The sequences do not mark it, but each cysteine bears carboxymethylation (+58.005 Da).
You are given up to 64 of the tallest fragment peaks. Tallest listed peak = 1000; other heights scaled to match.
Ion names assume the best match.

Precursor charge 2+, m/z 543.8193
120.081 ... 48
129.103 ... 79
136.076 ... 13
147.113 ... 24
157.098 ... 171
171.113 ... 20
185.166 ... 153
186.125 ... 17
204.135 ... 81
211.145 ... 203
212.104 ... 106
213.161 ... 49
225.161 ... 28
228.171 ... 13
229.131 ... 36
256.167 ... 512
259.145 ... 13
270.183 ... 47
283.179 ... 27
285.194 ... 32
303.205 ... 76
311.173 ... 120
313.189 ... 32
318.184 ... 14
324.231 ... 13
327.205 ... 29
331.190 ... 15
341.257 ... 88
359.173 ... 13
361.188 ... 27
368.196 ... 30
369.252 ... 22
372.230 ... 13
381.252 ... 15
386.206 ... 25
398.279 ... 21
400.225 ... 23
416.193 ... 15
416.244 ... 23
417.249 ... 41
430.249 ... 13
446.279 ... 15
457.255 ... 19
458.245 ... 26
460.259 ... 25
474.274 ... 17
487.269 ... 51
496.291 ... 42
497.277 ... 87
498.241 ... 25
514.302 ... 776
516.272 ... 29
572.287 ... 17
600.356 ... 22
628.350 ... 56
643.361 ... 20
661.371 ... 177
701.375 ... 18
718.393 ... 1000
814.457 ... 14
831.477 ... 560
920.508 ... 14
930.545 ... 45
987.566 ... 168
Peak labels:
mz,ion
147.113,y1 +K
204.135,y2 +G
303.205,y3 +V
417.249,y4 +N
514.302,y5 +P
661.371,y6 +F
331.190,y6^2
718.393,y7 +G
831.477,y8 +I
416.244,y8^2
930.545,y9 +V
987.566,y10 +G
157.098,b2 +VG
256.167,b3 +V
369.252,b4 +I
186.125,y2-H2O
285.194,y3-H2O
400.225,y4-NH3
497.277,y5-NH3
814.457,y8-NH3
129.103,a2
228.171,a3
341.257,a4
171.113,internal IG
185.166,internal VI-CO
212.104,internal PN
213.161,internal VI
270.183,internal GVI
311.173,internal PNV
318.184,internal IGF
327.205,internal GVIG
359.173,internal FPN
368.196,internal PNVG
416.193,internal GFPN
458.245,internal FPNV
120.081,imm F
Suggested sequence: VGVIGFPNVGK 99%
PTMs: none
Molecular formula: C51H83N13O13
Precursor error: +0.7 ppm
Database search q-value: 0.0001
Taxon: Homo sapiens
Order not fixed by the main ion series: none

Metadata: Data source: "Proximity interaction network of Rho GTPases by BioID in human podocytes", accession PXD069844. Source organism: Homo sapiens. Sample conditions: material: immortalized podocytes, streptavidin pulldown; treatment: BioID bait Rac1; genotype: nucleotide-free mutant. Proteins were digested with trypsin. Data were collected on Orbitrap Fusion.